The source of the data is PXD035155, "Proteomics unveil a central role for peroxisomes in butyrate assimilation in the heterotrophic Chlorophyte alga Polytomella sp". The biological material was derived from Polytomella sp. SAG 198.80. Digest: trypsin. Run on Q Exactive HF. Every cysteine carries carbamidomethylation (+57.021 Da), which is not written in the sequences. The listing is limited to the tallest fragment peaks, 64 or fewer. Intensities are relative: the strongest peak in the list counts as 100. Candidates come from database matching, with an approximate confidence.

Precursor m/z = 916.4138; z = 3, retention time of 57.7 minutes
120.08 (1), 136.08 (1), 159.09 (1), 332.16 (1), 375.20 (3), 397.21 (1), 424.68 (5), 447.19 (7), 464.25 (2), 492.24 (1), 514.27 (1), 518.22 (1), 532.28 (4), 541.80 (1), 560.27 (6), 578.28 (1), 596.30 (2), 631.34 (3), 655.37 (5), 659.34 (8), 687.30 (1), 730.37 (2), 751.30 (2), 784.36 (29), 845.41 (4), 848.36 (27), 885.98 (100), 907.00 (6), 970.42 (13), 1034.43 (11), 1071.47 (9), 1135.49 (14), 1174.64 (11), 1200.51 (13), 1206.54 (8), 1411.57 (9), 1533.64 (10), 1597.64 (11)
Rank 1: GLSYAPYADLVWFETGEPNM[+15.9949]DEAR [probable, 90%]
Mods: oxidation on M20
Formula: C123H175N29O41S
Theoretical neutral mass: 2746.2221 Da
Matched intensity: 52%
Protein match: Isocitrate lyase (PPAR00522_LOCUS6381, A0A7S0YDB3)
Precursor neutral mass: 2746.220 Da
Stretches of unproven order: G1-A5, P6-V11, F13-E14, G16-E17, N19-D21, E22-R24
Ion assignments: 120.08 (immonium F), 136.08 (immonium Y), 159.09 (immonium W), 332.16 (YAP internal), 375.20 (y3), 424.68 (y7++), 447.19 (PYAD internal), 464.25 (a5), 492.24 (b5), 560.27 (PYADL internal), 659.34 (PYADLV internal), 687.30 (y6-CH4SO), 751.30 (y6), 784.36 (y7-CH4SO), 848.36 (y7), 970.42 (y9-CH4SO), 1034.43 (y9), 1071.47 (y18-NH3++), 1135.49 (y10), 1200.51 (y11-CH4SO), 1411.57 (y12), 1597.64 (y13)